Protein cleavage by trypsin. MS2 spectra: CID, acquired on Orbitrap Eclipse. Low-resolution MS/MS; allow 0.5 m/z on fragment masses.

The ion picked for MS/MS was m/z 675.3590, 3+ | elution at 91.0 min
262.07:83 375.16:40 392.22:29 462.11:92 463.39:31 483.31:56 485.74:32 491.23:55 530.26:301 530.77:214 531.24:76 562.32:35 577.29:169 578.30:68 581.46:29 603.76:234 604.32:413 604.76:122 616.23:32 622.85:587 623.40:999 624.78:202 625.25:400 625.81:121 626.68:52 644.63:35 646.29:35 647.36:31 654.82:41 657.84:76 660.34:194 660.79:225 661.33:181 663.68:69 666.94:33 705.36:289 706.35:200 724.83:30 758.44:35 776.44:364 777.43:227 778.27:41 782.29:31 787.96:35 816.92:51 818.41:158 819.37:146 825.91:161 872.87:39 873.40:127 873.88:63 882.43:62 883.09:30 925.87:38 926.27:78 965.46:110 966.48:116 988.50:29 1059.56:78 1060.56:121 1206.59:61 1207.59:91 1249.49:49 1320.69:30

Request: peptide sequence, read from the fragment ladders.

Since the precursor at m/z 675.3590 has charge 3+, its neutral mass is 2023.055 Da.

The y ions, taken from the C-terminus, build up from water plus a proton (19.018):
y2 262.07: +243.05 = tentatively D + Q, or E + N, or G + W, or R + S, order unknown
y3 375.16: +113.09 = L/I
y4 462.11: +86.95 = S
y5 577.29: +115.18 = D
y6 705.36: +128.07 = Q
y7 818.41: +113.05 = L/I
y8 965.46: +147.05 = F
From the last y ion to the whole peptide (MH+): 1058.60 = an unassigned stretch

b series, N-terminal end first, starting from the mass of a proton (1.007):
b1 392.22: +391.21 = S with the terminal +304.21
b2 491.23: +99.01 = V
b? 776.44: +285.21 = tentatively E + R, or V + W, order unknown
b? 873.40: +96.96 = P
b? 988.50: +115.10 = D
b? 1059.56: +71.06 = A
b? 1206.59: +147.03 = F

Together the steps give [+304.2071]-SV(285.21 Da)PDAFLQDSL(243.05 Da), with each open stretch written as its mass. Leu and Ile weigh the same, so both are written L.

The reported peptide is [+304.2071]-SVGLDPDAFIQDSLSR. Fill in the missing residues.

285.21 = GLD (calculated 285.132)
243.05 = SR (calculated 243.133)
Whole peptide: calculated 2023.055 Da, measured 2023.055.

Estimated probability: 99%
Assignments: 262.07 (y2) | 375.16 (y3) | 462.11 (y4) | 577.29 (y5) | 705.36 (y6) | 818.41 (y7) | 965.46 (y8) | 483.31 (y8++) | 625.25 (y11++) | 392.22 (b1) | 491.23 (b2) | 776.44 (b5) | 873.40 (b6) | 988.50 (b7) | 1059.56 (b8) | 530.26 (b8++) | 1206.59 (b9) | 604.32 (b9++) | 660.79 (b10++) | 825.91 (b13++) | 463.39 (a2) | 578.30 (y5 iso1) | 777.43 (b5 iso1)